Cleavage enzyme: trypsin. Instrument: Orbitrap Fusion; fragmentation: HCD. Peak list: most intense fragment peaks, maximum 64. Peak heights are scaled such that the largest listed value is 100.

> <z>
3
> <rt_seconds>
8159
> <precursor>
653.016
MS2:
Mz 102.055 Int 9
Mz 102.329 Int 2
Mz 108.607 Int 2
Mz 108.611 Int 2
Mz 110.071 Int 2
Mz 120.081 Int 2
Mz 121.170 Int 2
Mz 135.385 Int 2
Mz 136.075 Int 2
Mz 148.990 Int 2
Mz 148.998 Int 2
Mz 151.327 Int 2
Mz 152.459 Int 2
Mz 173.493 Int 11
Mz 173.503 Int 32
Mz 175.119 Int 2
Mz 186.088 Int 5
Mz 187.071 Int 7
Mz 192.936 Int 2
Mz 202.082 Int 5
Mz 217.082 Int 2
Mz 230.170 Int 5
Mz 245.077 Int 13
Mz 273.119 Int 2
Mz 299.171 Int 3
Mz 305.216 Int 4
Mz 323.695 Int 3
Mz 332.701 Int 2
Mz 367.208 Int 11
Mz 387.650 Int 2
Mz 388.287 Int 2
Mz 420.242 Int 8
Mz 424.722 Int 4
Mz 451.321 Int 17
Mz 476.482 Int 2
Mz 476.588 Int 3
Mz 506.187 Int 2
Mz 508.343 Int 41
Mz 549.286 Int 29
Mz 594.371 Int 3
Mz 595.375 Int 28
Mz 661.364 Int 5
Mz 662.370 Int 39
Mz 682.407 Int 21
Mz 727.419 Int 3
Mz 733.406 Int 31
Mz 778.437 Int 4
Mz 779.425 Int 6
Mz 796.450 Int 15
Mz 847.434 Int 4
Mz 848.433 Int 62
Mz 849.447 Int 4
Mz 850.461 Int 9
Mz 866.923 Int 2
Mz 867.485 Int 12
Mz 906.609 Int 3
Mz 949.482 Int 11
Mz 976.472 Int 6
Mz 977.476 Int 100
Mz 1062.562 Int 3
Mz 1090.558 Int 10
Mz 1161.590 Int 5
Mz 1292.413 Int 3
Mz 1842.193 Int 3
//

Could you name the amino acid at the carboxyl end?
Lysine, K.

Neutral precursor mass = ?
In daltons, 1956.026, from (m/z − 1.00728) × 3.

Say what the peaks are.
{"977.476": "b6", "848.433": "b5", "508.343": "y2", "662.370": "b3", "733.406": "b4", "549.286": "b2", "595.375": "y3", "682.407": "y4", "451.321": "y1", "796.450": "y5", "245.077": "int(DE)", "867.485": "y6", "949.482": "a6", "1090.558": "b7", "102.055": "imm(E)", "850.461": "y6-NH3", "420.242": "b1", "187.071": "int(AD)", "779.425": "y5-NH3", "186.088": "int(AN)", "202.082": "int(NS)", "1161.590": "b8", "305.216": "tag ion", "778.437": "y5-H2O", "1062.562": "a7", "299.171": "int(IAN)", "273.119": "int(ANS)", "332.701": "y4-H2O²⁺", "217.082": "int(DE-CO)"}

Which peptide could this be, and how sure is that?
[TMTpro]-DELADEIANSSGK[TMTpro]
Reliability: 99%

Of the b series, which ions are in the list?
b1, b2, b3, b4, b5, b6, b7 and b8.

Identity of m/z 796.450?
At m/z 796.450: y5, corresponding to the last 5 residues (NSSGK), charge 1+.

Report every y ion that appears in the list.
y1, y2, y3, y4, y5 and y6.

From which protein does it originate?
Myosin-9 (Myh9, Q8VDD5), residues 1704 to 1716.